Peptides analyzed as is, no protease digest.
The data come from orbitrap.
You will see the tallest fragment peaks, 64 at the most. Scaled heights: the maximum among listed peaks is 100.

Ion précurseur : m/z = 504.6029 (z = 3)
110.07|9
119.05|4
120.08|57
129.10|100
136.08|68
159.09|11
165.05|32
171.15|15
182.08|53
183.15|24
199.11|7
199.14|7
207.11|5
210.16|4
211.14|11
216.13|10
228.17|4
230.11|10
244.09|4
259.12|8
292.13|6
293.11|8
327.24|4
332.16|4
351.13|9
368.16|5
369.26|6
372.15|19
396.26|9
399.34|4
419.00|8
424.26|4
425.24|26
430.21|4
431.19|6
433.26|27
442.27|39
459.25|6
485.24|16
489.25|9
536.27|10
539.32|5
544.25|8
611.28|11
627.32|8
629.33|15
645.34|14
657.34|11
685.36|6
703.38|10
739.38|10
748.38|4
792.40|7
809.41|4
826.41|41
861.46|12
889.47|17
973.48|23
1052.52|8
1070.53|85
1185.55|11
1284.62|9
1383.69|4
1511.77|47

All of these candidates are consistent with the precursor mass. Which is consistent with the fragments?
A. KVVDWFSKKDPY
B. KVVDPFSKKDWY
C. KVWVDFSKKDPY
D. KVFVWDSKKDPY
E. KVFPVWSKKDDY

Candidate B. A count of matched b and y ions gives 8 for A, 14 for B, 4 for C, 4 for D and 4 for E.

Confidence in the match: secure
Ion assignments:
120.08 → F immonium
136.08 → Y immonium
159.09 → W immonium
171.15 → VV-CO internal
182.08 → y(1)
199.14 → VV internal
210.16 → b(2)-H2O
211.14 → b(2)-NH3
216.13 → SK internal
228.17 → b(2)
327.24 → b(3)
332.16 → PFS internal
368.16 → y(2)
424.26 → b(4)-H2O
425.24 → b(4)-NH3
430.21 → KDW internal
442.27 → b(4)
459.25 → SKKD internal
539.32 → b(5)
611.28 → y(4)
703.38 → PFSKKD internal
739.38 → y(5)
826.41 → y(6)
973.48 → y(7)
1052.52 → y(8)-H2O
1070.53 → y(8)
1185.55 → y(9)
1284.62 → y(10)
1383.69 → y(11)